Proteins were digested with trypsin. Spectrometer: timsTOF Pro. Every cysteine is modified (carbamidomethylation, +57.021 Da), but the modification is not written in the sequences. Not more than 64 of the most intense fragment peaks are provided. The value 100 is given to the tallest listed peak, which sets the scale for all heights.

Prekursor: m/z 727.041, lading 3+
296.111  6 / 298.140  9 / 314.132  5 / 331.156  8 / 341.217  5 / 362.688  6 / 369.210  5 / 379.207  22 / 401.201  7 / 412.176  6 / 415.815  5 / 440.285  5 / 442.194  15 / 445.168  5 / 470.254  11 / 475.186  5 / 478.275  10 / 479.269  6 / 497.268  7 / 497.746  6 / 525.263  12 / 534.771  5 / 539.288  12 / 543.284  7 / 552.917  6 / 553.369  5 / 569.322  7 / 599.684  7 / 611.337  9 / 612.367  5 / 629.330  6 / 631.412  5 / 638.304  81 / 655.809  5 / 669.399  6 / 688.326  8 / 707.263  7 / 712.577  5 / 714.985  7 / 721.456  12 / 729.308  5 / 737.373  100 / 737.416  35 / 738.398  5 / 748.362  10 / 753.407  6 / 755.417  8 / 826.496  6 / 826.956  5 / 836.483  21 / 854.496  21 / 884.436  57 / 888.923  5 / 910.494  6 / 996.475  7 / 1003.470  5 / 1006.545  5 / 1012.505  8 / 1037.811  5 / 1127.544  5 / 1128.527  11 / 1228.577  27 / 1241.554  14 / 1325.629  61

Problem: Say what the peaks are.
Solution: y3 379.207 | y4 478.275 | y5 638.304 | y6 737.373 | y7 884.436 | y8 1012.505 | y10 1228.577 | y11 1325.629 | b4 440.285 | b5 553.369 | b7 755.417 | b8 854.496 | b7-H2O 737.416 | b7-NH3 738.398 | b8-H2O 836.483 | a8 826.496 | internal PTD 314.132 | internal VLQ 341.217 | internal PTDQ 442.194 | internal PTDQFV 688.326

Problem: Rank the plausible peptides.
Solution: VVLQLDSVPTDQFVCVGFR [0.99]

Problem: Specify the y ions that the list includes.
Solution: y3, y4, y5, y6, y7, y8, y10 and y11.